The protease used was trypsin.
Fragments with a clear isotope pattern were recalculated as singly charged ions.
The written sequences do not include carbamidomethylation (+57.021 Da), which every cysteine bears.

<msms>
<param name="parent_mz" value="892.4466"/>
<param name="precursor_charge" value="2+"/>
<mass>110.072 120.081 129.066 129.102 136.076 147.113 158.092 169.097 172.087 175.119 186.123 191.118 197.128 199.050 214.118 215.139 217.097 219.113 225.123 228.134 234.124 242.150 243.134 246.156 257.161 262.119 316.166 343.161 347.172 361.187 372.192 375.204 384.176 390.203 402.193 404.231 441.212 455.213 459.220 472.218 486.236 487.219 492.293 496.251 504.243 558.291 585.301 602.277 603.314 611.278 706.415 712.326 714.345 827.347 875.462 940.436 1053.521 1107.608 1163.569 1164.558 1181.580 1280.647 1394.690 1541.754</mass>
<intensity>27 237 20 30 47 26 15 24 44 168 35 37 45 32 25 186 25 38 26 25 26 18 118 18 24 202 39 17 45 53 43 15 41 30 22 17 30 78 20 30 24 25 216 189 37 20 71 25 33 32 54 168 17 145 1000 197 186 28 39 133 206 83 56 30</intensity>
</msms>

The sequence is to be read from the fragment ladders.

A precursor at m/z 892.4466 with charge 2+ means a neutral mass of 1782.879 Da.

In the y series, reading runs from the C-terminus and begins at water plus a proton (19.018):
y1 175.119: +156.101 = R
y2 246.156: +71.037 = A
y4 496.251: +250.095 = tentatively S + Y, order unknown
y5 611.278: +115.027 = D
y6 712.326: +101.048 = T
y7 827.347: +115.021 = D
y8 940.436: +113.089 = L/I
y9 1053.521: +113.085 = L/I
y10 1181.580: +128.059 = Q
y11 1280.647: +99.067 = V
y12 1394.690: +114.043 = N
y13 1541.754: +147.064 = F
From: last y ion; to: whole peptide (MH+); difference: 242.13 = tentatively E + L/I, or K + N, order unknown

b series, N-terminal residue first, counted from a proton (1.007):
b2 243.134: +242.127 = tentatively E + L/I, or K + N, order unknown
b3 390.203: +147.069 = F
b4 504.243: +114.040 = N
b5 603.314: +99.071 = V

Reading, N- to C-terminus: {242.127}FNVQLLDTD{250.095}AR (unresolved stretches are given as masses). Leu and Ile weigh the same, so both are written L.

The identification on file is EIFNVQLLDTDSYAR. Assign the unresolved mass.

The gap of 242.127 is EI, calculated 242.127.
The gap of 250.095 is SY, calculated 250.095.
Its calculated mass is 1782.879 Da, and the precursor gives 1782.879.

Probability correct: 0.99
Peak assignments: 175.12 = y1; 246.16 = y2; 496.25 = y4; 611.28 = y5; 712.33 = y6; 827.35 = y7; 940.44 = y8; 1053.52 = y9; 1181.58 = y10; 1280.65 = y11; 1394.69 = y12; 1541.75 = y13; 243.13 = b2; 390.20 = b3; 504.24 = b4; 603.31 = b5; 158.09 = y1-17; 1163.57 = y10-18; 1164.56 = y10-17; 225.12 = b2-18; 372.19 = b3-18; 486.24 = b4-18; 487.22 = b4-17; 585.30 = b5-18; 714.35 = b6-17; 215.14 = a2; 186.12 = NV-28 internal; 214.12 = NV internal; 228.13 = VQ internal; 234.12 = FN-28 internal; 242.15 = QL internal; 262.12 = FN internal; 361.19 = FNV internal; 375.20 = IFN internal; 120.08 = immonium F; 136.08 = immonium Y